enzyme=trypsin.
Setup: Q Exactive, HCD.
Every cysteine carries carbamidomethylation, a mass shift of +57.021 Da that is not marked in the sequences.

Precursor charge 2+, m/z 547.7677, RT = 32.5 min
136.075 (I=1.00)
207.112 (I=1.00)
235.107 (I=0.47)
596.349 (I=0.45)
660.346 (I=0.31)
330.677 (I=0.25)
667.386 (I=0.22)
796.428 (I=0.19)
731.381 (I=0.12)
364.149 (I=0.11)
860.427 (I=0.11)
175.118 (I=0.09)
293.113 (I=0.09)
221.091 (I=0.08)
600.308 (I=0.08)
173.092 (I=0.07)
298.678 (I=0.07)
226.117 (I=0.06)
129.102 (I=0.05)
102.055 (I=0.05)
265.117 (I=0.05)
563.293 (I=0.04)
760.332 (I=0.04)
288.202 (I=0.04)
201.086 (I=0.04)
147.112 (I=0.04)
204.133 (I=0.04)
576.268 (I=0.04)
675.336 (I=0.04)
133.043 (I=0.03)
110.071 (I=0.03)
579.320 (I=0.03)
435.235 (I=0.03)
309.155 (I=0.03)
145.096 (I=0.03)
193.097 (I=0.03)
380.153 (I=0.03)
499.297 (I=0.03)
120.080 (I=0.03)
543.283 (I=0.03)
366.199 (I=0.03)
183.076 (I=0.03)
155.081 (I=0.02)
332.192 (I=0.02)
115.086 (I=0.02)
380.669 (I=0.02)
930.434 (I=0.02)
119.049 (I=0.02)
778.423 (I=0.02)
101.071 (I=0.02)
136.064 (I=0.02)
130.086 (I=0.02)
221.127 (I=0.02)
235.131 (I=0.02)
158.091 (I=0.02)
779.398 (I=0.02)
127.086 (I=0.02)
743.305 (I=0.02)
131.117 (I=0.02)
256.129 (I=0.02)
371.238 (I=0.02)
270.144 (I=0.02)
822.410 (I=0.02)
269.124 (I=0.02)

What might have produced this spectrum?
AYEAPQM(+15.99)IR [0.99]

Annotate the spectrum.
101.071: imm. Q, 102.055: imm. E, 136.075: imm. Y, 158.091: y1-NH3, 173.092: internal EA-CO, 175.118: y1, 183.076: internal EA-H2O, 201.086: internal EA, 207.112: a2, 226.117: internal PQ, 235.107: b2, 265.117: internal YE-CO, 288.202: y2, 293.113: internal YE, 298.678: y5-CH4SO²⁺, 330.677: y5²⁺, 364.149: b3, 366.199: y6²⁺, 371.238: y3-CH4SO, 435.235: y3, 499.297: y4-CH4SO, 563.293: y4, 596.349: y5-CH4SO, 660.346: y5, 667.386: y6-CH4SO, 731.381: y6, 796.428: y7-CH4SO, 860.427: y7

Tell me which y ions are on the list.
y1, y2, y3, y4, y5, y6 and y7.

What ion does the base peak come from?
Assignment for m/z 136.075: imm. Y, i.e. the immonium ion of tyrosine.